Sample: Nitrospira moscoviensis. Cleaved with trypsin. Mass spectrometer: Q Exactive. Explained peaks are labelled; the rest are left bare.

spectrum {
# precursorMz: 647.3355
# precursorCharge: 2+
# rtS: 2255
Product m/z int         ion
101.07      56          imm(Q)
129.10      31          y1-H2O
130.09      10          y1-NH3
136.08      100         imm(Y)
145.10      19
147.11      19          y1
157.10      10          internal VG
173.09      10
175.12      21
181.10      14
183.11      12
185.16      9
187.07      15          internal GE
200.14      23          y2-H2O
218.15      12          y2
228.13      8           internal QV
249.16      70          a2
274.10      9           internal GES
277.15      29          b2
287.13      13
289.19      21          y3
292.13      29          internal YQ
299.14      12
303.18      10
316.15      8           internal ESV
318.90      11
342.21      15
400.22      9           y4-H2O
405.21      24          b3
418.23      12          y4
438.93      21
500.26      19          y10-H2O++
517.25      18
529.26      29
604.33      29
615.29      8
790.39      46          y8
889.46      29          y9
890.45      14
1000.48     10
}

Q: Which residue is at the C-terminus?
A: Lysine, K.

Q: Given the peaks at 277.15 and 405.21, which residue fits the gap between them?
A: The match is glutamine (Q): gap 128.06, residue mass 128.06.

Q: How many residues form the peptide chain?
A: It has 12 residues.

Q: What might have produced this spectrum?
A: IYQVGESVEAAK
Confidence: confident, 99%